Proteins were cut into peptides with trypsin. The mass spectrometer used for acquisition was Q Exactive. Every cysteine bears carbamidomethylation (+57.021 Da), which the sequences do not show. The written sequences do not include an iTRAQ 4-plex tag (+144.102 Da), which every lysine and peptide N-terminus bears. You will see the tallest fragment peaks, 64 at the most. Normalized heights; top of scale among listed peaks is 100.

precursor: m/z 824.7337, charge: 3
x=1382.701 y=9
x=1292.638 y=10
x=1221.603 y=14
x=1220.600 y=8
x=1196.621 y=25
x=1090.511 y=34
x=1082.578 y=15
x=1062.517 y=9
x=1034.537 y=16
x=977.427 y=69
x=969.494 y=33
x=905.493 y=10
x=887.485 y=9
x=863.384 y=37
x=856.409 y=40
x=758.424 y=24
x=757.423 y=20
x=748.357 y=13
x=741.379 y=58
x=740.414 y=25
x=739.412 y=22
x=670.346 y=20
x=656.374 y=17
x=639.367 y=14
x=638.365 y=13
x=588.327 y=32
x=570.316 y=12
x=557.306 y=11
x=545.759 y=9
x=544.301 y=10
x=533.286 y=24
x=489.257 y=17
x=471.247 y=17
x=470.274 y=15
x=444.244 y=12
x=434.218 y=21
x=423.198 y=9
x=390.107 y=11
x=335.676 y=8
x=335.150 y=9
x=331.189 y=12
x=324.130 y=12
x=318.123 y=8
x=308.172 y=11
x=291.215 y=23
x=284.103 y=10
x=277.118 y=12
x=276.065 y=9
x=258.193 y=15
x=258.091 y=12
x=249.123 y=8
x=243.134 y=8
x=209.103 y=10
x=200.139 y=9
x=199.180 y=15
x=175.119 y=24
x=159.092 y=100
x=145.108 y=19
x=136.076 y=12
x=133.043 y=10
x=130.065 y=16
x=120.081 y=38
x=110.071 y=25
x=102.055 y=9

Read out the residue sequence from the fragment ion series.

The neutral mass is 2471.179 Da for the 3+ precursor at m/z 824.7337.

y-ion series, C-terminus onward, starting at 19.018 (water plus a proton):
y1 175.119: +156.101 = R
y2 335.150: +160.031 = C(+57.02)
y3 434.218: +99.068 = V
y4 533.286: +99.068 = V
y5 670.346: +137.060 = H
y6 741.379: +71.033 = A
y7 856.409: +115.030 = D
y8 969.494: +113.085 = L/I
y9 1082.578: +113.084 = L/I
y10 1196.621: +114.043 = N
y11 1382.701: +186.080 = W
Between the last y ion and the whole peptide (MH+): 1089.49 = an unassigned stretch

Reading from the N-terminal end, the b series starts at a proton (1.007):
b1 331.189: +330.182 = W with the terminal +144.10
b3 489.257: +158.068 = a gap consistent with A + S, or G + T
b4 588.327: +99.070 = V
b5 748.357: +160.030 = C(+57.02)
b6 863.384: +115.027 = D
b7 977.427: +114.043 = N
b8 1090.511: +113.084 = L/I

These steps get as far as W<158.068>VCDNLWNLLDAHVVCR, leaving the gaps open. Each L may be isoleucine.

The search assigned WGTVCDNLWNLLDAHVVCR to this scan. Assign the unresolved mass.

GT weighs 158.069, for the gap of 158.068.
Calculated mass 2471.196 Da; observed 2471.179 Da.

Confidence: 90%
Annotated peaks: 110.071 immonium H, 133.043 immonium C(cam), 145.108 intact tag, 159.092 immonium W, 175.119 y1, 209.103 internal AH, 276.065 internal CD, 308.172 internal AHV, 318.123 y2-NH3, 324.130 internal DAH, 331.189 b1, 335.150 y2, 335.676 y5(2+), 390.107 internal CDN, 423.198 internal DAHV, 434.218 y3, 471.247 b3-H2O, 489.257 b3, 533.286 y4, 570.316 b4-H2O, 588.327 b4, 670.346 y5, 741.379 y6, 748.357 b5, 856.409 y7, 863.384 b6, 969.494 y8, 977.427 b7, 1062.517 y18-H2O(2+), 1082.578 y9, 1090.511 b8, 1196.621 y10, 1382.701 y11